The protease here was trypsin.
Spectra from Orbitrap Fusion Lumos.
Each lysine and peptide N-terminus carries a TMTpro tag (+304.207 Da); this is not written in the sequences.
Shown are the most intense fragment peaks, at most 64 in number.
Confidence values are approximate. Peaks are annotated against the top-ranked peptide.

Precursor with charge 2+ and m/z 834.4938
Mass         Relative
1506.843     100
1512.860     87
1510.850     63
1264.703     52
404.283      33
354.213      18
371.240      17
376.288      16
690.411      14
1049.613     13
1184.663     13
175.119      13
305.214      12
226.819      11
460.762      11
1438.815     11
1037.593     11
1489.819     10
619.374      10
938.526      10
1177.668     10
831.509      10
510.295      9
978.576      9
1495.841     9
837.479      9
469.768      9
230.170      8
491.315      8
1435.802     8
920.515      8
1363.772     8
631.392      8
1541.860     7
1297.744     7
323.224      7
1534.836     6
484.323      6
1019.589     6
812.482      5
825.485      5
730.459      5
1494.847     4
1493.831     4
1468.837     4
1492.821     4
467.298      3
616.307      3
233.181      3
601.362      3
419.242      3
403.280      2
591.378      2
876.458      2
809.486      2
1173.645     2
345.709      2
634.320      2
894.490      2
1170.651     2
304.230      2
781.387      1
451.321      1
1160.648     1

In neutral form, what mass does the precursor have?
The neutral mass is 1666.973 Da, from (m/z − 1.00728) × 2.

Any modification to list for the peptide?
Modifications to report: none.

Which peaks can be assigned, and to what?
175.119: y1 | 371.240: y3 | 484.323: y4 | 631.392: y5 | 730.459: y6 | 831.509: y7 | 978.576: y8 | 1049.613: y9 | 1177.668: y10 | 1264.703: y11 | 404.283: b1 | 491.315: b2 | 619.374: b3 | 690.411: b4 | 837.479: b5 | 938.526: b6 | 1037.593: b7 | 1184.663: b8 | 1297.744: b9 | 354.213: y3-17 | 467.298: y4-17 | 1160.648: y10-17 | 601.362: b3-18 | 920.515: b6-18 | 1019.589: b7-18 | 376.288: a1 | 591.378: a3 | 809.486: a5 | 825.485: prec-18^2+ | 305.214: intact tag

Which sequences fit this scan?
  VSQAFTVFLPVR | 99%

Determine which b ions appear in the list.
b1, b2, b3, b4, b5, b6, b7, b8 and b9.

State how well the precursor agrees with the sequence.
The theoretical m/z is 834.4938, which gives an error of 0.0 ppm.

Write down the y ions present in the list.
y1, y3, y4, y5, y6, y7, y8, y9, y10 and y11.

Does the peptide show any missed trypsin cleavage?
Zero.